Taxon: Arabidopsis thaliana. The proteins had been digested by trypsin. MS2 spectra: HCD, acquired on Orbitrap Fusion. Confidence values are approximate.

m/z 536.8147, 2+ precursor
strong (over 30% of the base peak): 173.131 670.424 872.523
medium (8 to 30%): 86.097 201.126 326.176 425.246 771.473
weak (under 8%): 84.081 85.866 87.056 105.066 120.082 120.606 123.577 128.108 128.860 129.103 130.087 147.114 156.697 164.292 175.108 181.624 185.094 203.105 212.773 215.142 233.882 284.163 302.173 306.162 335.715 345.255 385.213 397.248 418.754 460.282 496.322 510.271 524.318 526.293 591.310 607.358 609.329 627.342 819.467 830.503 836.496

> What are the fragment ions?
147.11 y1+ +K, 345.26 y3+ +VV, 460.28 y4+ +D, 670.42 y6+ +PL, 335.72 y6++, 771.47 y7+ +T, 872.52 y8+ +T, 201.13 b2+ +SI, 302.17 b3+ +T, 129.10 y1-H2O+, 130.09 y1-NH3+, 284.16 b3-H2O+, 385.21 b4-H2O+, 173.13 a2+, 185.09 internal TT-H2O, 203.11 internal TT, 215.14 internal IT, 326.18 internal PLD, 425.25 internal PLDV, 524.32 internal PLDVV, 84.08 Imm-K-NH3, 86.10 Imm-L/I

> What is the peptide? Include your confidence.
SITTPLDVVK (0.99)

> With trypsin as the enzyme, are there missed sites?
No, none.

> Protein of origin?
Protein MITOFERRINLIKE 1, chloroplastic (MFL1, Q9FHX2), residues 316 to 325 (other genes whose proteins hold it: 2).

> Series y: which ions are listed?
y1, y3, y4, y6, y7 and y8.

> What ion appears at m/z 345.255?
The peak at m/z 345.255 is the ion y3+, which here means the last 3 residues (VVK), charge 1+.